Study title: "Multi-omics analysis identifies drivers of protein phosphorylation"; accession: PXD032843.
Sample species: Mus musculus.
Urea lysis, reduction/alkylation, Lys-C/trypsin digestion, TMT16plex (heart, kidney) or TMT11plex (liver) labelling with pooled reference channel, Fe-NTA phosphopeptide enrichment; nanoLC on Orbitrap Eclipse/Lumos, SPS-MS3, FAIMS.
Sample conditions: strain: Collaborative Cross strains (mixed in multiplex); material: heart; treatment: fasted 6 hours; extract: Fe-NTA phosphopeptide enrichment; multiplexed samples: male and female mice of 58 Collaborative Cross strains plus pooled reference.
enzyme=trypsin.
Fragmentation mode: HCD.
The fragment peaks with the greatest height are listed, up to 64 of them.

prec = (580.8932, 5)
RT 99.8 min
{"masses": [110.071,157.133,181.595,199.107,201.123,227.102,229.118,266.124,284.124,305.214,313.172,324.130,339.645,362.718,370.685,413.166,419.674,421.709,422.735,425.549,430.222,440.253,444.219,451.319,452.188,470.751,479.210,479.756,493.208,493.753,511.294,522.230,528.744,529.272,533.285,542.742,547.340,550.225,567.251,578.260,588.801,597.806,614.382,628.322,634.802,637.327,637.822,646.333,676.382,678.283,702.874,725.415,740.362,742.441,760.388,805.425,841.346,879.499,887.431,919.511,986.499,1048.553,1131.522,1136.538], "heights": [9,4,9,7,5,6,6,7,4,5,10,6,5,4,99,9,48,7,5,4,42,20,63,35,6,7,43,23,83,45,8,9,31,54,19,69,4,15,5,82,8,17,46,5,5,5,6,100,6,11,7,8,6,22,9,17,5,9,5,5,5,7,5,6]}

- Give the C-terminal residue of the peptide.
  That is lysine (K).

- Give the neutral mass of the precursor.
  M = (m/z − 1.00728) × 5 = 2899.430 Da.

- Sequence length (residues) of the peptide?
  Length: 19 residues.

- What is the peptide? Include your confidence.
  [+304.2071]-S[+79.9663]HNDFVAILDLPEGEHQYK[+304.2071]
Certainty: confident, 99%

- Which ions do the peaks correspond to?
  646.333 y8^2+; 370.685 b4-H3PO4^2+; 493.208 b5^2+; 578.260 b7^2+; 542.742 b6^2+; 444.219 a1; 529.272 b7-H3PO4^2+; 419.674 b4^2+; 614.382 y2; 493.753 b6-H3PO4^2+; 451.319 y1; 742.441 y3; 440.253 y4^2+; 533.285 y6^2+; 597.806 y7^2+; 550.225 int PEGEH; 678.283 int PEGEHQ; 313.172 b3-H3PO4^2+; 879.499 y4; 413.166 int PEGE; 760.388 y10^2+; 110.071 imm. H; 725.415 y3-NH3; 588.801 y7-H2O^2+; 511.294 b2-H3PO4; 702.874 y9^2+; 266.124 int HQ; 199.107 int PE-CO; 229.118 int LD; 227.102 int PE; 324.130 int GEH; 452.188 int GEHQ; 637.822 y8-NH3^2+; 740.362 b4-H3PO4; 634.802 b8^2+; 305.214 tag ion; 201.123 int LD-CO; 986.499 b6-H3PO4; 637.327 y8-H2O^2+; 887.431 b5-H3PO4; 284.124 int PEG

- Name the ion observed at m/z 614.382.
  mz=614.382; ion=y2; description=the last 2 residues (YK), charge 1+

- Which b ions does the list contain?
  b4, b5, b6, b7 and b8.

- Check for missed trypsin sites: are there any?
  None.